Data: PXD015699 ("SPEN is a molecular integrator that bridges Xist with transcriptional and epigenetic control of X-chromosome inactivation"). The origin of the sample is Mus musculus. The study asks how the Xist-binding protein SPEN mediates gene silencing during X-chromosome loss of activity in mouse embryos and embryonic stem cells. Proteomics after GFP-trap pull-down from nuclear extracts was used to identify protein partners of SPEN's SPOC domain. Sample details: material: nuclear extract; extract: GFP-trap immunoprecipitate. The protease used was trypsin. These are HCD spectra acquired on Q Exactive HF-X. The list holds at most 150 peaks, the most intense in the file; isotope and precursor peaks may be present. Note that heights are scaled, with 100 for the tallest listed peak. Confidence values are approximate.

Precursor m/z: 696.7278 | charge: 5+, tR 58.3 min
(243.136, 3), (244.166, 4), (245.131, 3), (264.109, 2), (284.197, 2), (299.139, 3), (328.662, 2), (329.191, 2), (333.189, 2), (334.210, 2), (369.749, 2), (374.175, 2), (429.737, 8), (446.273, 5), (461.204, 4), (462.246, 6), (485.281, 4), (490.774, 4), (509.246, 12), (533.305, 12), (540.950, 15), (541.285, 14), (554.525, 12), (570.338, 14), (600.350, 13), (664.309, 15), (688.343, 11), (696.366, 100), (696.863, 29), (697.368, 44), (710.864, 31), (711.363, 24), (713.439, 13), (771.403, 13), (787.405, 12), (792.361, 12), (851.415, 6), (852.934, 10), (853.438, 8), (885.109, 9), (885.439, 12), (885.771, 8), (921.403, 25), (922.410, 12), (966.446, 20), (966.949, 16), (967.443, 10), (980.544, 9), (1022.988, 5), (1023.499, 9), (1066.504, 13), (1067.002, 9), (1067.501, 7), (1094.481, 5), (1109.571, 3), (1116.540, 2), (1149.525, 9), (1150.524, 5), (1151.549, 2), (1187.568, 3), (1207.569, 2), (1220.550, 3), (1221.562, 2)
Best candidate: RGTFSDQELDAQSLDDEDDSLQHAVHPALNR (fairly confident)
Molecular formula: C144H223N45O56
Calculated mass: 3478.5985 Da
Precursor mass error: +1.2 ppm
Bond coverage: 11 of 30
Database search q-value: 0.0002
Measured neutral mass: 3478.603 Da
Residues whose order the peaks leave open: R1-F4, S5-D6, L9-D10, E17-H26, P27-R31
Identified fragments: 461.204 b8++; 462.246 b4; 570.338 y5; 664.309 b6; 792.361 b7; 851.415 y15++; 921.403 b8; 922.410 b8 isotope; 966.446 y17++; 966.949 y17++ isotope; 967.443 y17++ 2nd isotope; 1022.988 y18++; 1023.499 y18++ isotope; 1066.504 y19++; 1067.002 y19++ isotope; 1067.501 y19++ 2nd isotope; 1149.525 b10; 1150.524 b10 isotope; 1220.550 b11; 1221.562 b11 isotope